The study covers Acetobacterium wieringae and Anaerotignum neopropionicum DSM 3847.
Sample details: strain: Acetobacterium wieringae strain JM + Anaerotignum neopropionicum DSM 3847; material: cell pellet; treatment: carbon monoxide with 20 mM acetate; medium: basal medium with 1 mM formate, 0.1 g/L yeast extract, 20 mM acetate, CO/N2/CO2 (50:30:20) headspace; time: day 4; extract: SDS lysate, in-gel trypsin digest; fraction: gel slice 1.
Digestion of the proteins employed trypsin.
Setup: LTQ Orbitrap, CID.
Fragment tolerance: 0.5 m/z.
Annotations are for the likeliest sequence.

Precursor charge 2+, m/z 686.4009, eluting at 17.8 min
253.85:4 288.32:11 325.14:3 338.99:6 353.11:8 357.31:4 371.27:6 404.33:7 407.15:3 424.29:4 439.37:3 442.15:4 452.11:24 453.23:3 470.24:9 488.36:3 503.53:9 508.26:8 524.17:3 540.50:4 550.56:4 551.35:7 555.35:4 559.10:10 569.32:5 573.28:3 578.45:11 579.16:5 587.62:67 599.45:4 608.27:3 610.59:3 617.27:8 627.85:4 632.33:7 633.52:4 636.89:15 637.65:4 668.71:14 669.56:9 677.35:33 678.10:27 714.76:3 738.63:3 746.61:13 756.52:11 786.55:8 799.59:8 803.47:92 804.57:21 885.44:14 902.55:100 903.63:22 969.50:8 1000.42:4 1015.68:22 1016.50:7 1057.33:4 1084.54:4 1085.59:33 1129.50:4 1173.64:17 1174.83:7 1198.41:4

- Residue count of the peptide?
  Its length is 13 residues.

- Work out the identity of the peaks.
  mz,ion
404.33,y3+
503.53,y4+
632.33,y5+
746.61,y6+
803.47,y7+
902.55,y8+
1015.68,y9+
559.10,y10++
1173.64,y11+
587.62,y11++
636.89,y12++
357.31,b4+
470.24,b5+
569.32,b6+
786.55,y7-NH3+
885.44,y8-NH3+
578.45,y11-H2O++
551.35,b6-H2O+
608.27,b7-H2O+
452.11,y8++ or b5-H2O+
677.35,prec-H2O++
633.52,y5+ M+1
804.57,y7+ M+1
903.63,y8+ M+1
1016.50,y9+ M+1
1174.83,y11+ M+1

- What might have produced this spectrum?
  {"VVGTIVGNEVTKR": "secure, 99%"}

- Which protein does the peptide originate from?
  Glutamate synthase large subunit (gltB, A0A5D0WR39, Acetobacterium wieringae), residues 1270 to 1282 (shared; other genes: 1).